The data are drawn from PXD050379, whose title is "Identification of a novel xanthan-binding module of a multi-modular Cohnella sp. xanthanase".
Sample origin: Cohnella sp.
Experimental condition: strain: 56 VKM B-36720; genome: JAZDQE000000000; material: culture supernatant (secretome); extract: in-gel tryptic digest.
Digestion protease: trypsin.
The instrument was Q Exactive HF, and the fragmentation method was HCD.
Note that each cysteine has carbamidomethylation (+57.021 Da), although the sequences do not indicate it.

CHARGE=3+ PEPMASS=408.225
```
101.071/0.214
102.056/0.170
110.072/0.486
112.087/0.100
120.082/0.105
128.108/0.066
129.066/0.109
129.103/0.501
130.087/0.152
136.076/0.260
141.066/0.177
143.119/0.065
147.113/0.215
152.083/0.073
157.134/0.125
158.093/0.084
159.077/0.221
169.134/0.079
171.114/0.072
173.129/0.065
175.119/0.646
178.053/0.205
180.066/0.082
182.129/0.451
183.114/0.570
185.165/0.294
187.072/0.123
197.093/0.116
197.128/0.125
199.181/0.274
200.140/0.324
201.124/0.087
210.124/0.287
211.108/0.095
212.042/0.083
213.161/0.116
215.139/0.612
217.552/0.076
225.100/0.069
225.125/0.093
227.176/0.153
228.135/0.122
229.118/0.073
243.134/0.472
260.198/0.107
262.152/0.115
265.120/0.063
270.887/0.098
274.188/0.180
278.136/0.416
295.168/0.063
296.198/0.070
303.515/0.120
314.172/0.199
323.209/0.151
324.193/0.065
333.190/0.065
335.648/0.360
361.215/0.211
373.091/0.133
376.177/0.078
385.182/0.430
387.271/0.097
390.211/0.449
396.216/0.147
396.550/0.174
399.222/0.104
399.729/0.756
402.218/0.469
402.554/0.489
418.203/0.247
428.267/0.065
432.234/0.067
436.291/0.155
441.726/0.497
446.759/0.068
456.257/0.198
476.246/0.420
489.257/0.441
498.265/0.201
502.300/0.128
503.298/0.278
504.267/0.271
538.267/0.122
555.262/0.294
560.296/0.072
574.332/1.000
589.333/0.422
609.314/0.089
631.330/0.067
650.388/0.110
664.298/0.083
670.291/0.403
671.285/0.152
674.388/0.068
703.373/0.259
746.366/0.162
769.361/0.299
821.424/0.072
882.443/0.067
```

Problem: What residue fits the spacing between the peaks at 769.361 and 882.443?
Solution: Observed difference: 113.082. Matching residue: leucine or isoleucine (L/I). Residue mass: 113.084.

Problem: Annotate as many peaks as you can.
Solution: 175.12: y1, 441.73: y7++, 402.55: precursor-H2O+++ M+1, 110.07: immonium H, 402.22: precursor-H2O+++, 489.26: y8-H2O++, 385.18: y6++, 278.14: y4++, 670.29: y5, 335.65: y5++, 200.14: a2, 769.36: y6, 555.26: y4, 210.12: b2-H2O, 418.20: y3, 101.07: a1, 498.27: y8++, 102.06: immonium E, 436.29: b4-H2O, 323.21: b3-H2O, 228.14: b2, 650.39: b6-H2O, 112.09: immonium R-NH3, 211.11: b2-NH3, 158.09: y1-NH3, 376.18: y6-H2O++, 882.44: y7, 324.19: b3-NH3

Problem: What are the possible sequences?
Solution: QVILVDHNER
Match probability: 99%

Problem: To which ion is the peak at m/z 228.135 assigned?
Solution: It is b2 at m/z 228.135: the first 2 residues (QV), charge 1+.